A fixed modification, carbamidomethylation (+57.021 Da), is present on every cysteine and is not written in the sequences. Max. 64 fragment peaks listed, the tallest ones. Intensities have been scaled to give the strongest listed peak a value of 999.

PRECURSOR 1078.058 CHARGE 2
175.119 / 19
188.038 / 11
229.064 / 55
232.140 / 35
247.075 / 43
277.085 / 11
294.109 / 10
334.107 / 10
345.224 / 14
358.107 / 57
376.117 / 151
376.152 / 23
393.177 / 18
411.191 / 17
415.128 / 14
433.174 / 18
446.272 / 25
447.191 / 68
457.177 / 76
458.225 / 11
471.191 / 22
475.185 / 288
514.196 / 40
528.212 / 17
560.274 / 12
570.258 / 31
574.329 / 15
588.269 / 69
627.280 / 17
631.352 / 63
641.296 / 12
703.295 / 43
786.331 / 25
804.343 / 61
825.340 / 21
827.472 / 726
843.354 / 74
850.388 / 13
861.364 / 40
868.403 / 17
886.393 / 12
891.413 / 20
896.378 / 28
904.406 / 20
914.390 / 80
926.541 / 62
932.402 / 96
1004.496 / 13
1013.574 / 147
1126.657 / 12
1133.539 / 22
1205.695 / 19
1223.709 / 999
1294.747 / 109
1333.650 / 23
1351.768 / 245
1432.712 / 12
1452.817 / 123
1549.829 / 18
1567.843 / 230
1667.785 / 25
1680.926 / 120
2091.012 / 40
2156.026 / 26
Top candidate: (ac)-GM(ox)EVIDTGAPISVPVGGATLGR
Conf.: likely
Observed mass: 2154.101 Da
Matched peaks: 175.119 -> y(1), 229.064 -> b(2)-H2O, 232.140 -> y(2), 247.075 -> b(2), 277.085 -> int M(ox)E, 345.224 -> y(3), 358.107 -> b(3)-H2O, 376.117 -> b(3), 376.152 -> int M(ox)EV, 446.272 -> y(4), 447.191 -> a(4), 457.177 -> b(4)-H2O, 475.185 -> b(4), 560.274 -> a(5), 570.258 -> b(5)-H2O, 574.329 -> y(6), 588.269 -> b(5), 631.352 -> y(7), 703.295 -> b(6), 786.331 -> b(7)-H2O, 804.343 -> b(7), 827.472 -> y(9), 843.354 -> b(8)-H2O, 861.364 -> b(8), 868.403 -> b(9)-CH4SO, 904.406 -> a(9), 914.390 -> b(9)-H2O, 926.541 -> y(10), 932.402 -> b(9), 1013.574 -> y(11), 1126.657 -> y(12), 1205.695 -> y(13)-H2O, 1223.709 -> y(13), 1294.747 -> y(14), 1351.768 -> y(15), 1452.817 -> y(16), 1549.829 -> y(17)-H2O, 1567.843 -> y(17), 1680.926 -> y(18)

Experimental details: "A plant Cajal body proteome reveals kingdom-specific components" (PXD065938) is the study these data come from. The biological source of the sample is Nicotiana benthamiana. Conditions of this sample: material: leaf nuclear fractions and isolated Cajal bodies; extract: fluorescence-activated sorted nuclei and particles, crosslink reversed; method: label-free, Orbitrap Exploris 480, top20 HCD; pooled peak list. Protein cleavage by trypsin. The software merged each recognised isotope cluster into one peak at charge 1.